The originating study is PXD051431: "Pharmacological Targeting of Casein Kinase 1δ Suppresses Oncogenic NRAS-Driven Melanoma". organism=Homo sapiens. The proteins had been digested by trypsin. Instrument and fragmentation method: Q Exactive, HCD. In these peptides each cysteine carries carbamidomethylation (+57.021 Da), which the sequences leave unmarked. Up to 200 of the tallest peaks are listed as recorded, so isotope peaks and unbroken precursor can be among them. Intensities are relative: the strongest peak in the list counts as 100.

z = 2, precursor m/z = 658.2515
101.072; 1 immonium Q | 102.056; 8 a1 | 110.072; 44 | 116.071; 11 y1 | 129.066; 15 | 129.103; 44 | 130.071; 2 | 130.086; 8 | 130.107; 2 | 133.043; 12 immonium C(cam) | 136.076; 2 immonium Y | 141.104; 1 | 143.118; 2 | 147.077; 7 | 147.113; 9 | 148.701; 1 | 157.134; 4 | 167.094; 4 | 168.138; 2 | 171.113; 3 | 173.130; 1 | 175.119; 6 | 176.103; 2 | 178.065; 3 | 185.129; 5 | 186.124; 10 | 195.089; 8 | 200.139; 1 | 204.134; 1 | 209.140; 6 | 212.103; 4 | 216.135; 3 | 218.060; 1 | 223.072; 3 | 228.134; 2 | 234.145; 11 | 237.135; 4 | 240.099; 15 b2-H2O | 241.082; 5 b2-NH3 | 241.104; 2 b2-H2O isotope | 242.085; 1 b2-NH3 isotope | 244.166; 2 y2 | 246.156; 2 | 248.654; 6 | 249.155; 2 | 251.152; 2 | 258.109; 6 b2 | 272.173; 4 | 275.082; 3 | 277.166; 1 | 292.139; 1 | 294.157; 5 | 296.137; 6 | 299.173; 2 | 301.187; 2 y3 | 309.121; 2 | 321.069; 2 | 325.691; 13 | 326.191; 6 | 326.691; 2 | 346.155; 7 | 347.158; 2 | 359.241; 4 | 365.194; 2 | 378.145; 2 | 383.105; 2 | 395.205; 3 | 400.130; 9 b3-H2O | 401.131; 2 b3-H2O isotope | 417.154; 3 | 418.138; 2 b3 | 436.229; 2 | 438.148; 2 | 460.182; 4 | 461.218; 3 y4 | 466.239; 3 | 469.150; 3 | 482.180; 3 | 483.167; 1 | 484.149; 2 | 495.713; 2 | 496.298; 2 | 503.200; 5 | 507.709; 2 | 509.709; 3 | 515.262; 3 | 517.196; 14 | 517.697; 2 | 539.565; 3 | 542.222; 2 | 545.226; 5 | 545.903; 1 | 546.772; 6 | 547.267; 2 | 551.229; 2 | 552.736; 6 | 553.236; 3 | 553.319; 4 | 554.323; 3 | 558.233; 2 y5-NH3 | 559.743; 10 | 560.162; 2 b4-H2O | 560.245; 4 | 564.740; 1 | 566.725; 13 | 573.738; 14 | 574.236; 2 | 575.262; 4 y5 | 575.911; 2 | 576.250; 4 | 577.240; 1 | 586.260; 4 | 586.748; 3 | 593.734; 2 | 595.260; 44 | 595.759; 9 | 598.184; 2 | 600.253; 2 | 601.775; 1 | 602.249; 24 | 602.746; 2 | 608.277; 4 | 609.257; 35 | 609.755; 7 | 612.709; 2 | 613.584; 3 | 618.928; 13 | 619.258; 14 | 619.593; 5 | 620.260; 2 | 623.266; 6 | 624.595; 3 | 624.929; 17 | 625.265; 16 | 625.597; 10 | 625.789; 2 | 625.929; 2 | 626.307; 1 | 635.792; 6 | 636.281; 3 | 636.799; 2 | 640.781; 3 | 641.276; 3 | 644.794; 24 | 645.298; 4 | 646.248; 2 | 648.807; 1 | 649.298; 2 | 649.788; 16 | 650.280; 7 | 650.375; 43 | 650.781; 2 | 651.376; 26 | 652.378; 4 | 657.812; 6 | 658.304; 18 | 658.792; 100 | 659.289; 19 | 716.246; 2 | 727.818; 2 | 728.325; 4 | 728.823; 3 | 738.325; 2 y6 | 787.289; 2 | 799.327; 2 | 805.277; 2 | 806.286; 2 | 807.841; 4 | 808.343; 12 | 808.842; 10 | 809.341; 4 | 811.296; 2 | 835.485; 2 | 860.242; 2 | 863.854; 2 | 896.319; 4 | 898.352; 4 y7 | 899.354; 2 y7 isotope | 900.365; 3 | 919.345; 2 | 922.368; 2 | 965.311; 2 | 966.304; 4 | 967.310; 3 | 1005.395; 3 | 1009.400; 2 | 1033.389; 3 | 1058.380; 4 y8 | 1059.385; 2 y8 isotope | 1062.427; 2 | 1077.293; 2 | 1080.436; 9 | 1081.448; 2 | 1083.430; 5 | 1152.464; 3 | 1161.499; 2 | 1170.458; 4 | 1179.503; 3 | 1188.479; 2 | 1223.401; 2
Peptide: EQCCYNCGKP
ID confidence: probable, 90%
PTMs: only the fixed ones; Theoretical neutral mass: 1314.4791 Da; Share of listed intensity explained: 9%; Backbone bonds with an ion: 8 of 9; Protein: CCHC-type zinc finger nucleic acid binding protein (CNBP, P62633); Position in protein: 95-104; Specificity: one end was not made by the enzyme